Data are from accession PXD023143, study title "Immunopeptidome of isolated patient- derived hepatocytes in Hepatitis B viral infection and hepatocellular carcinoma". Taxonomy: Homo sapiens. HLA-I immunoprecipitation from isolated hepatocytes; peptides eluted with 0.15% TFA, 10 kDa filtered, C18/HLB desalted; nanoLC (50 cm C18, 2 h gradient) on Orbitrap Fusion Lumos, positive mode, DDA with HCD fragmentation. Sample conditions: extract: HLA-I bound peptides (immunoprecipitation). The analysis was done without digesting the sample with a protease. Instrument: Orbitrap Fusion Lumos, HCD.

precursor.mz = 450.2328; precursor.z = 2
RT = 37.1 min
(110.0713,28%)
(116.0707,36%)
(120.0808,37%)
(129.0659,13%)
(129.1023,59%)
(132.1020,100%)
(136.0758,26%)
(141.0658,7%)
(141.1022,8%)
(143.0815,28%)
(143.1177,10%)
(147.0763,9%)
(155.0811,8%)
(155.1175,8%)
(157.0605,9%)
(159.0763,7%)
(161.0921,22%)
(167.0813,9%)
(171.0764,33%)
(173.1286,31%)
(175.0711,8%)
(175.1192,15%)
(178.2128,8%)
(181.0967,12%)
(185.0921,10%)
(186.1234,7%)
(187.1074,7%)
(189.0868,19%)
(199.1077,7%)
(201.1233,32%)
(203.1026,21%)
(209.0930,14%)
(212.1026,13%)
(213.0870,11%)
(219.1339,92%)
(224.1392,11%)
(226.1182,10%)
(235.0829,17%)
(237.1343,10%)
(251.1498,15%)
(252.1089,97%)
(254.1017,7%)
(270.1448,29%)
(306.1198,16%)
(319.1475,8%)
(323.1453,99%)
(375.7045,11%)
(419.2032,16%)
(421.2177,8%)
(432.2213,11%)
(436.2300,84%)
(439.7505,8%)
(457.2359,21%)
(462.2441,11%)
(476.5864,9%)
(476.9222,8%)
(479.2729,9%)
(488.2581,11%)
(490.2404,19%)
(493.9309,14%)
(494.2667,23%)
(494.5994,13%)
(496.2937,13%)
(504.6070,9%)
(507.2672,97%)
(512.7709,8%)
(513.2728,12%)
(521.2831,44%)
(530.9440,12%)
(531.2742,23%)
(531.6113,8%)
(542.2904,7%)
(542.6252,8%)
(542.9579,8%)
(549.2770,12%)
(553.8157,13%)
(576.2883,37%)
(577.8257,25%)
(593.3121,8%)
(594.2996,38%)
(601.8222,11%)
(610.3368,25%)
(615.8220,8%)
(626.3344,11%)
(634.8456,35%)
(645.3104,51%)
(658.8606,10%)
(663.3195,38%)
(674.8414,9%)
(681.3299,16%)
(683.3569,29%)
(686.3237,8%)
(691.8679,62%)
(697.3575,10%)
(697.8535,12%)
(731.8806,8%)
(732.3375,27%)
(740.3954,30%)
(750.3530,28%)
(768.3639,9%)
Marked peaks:
- 132.1020: y1 +L
- 219.1339: y2 +S
- 252.1089: b2 +NH
- 323.1453: b3 +A
- 436.2300: b4 +L
- 507.2672: b5 +A
- 594.2996: b6 +S
- 681.3299: b7 +S
- 768.3639: b8 +S
- 201.1233: y2-H2O
- 235.0829: b2-NH3
- 306.1198: b3-NH3
- 419.2032: b4-NH3
- 490.2404: b5-NH3
- 576.2883: b6-H2O
- 663.3195: b7-H2O
- 750.3530: b8-H2O
- 479.2729: a5
- 110.0713: immonium H
First choice: NHALASSSL (almost certain)
Mods: none
Chemical formula: C37H62N12O14
Monoisotopic mass: 898.4508 Da
Share of listed intensity explained: 40%
Bonds covered: 7 of 8
Taxon: Homo sapiens
Measured neutral mass: 898.451 Da